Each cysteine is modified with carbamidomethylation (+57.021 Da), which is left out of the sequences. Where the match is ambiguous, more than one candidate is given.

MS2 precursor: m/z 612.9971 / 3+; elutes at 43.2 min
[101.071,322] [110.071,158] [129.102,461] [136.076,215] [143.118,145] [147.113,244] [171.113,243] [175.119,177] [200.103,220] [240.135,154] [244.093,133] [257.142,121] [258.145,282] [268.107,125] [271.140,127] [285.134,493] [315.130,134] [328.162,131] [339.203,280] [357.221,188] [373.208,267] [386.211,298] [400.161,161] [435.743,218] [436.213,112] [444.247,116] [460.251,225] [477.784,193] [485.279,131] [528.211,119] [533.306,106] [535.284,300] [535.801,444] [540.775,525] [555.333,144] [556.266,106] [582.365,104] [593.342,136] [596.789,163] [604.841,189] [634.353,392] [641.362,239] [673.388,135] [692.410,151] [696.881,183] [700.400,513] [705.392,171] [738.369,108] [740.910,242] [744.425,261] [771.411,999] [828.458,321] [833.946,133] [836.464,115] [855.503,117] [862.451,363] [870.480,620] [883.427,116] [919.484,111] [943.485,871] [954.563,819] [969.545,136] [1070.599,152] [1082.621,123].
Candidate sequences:
#1 LGDAAQAQQPLATKAPEK	high, 99%
Modifications: none; Chemical formula: C79H133N23O27; Calculated monoisotopic mass: 1835.9741 Da; Error: -2.5 ppm; Explained intensity: 38%; Source protein: Uncharacterized protein (GKD58_09235, A0A6I2ND73); Organism: Parabacteroides distasonis; Measured neutral mass: 1835.969 Da; Order taken from the database: D3-A4, A7-Q8, P10-L11, T13-K14, P16-E17
What each peak is: {"954.563": "y_9", "129.102": "y_1-18", "862.451": "y_17^2", "101.071": "immonium Q", "258.145": "a_3", "339.203": "int(QPL)", "373.208": "y_3", "744.425": "y_7", "147.113": "y_1", "171.113": "b_2", "740.910": "y_14^2", "641.362": "y_12^2", "477.784": "y_9^2", "696.881": "y_13-17^2", "705.392": "y_13^2", "143.118": "a_2", "673.388": "y_6", "315.130": "int(GDAA)", "833.946": "y_16^2", "244.093": "int(GDA)", "328.162": "int(QAQ)", "271.140": "int(AAQ)", "1082.621": "y_10", "444.247": "y_4", "883.427": "b_9", "533.306": "y_10-17^2", "582.365": "int(PLATKA)"}

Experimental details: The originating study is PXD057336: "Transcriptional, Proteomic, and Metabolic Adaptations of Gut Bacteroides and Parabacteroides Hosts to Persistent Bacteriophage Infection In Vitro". enzyme=trypsin. The instrument in this experiment was Orbitrap Exploris 480; ions were fragmented by HCD.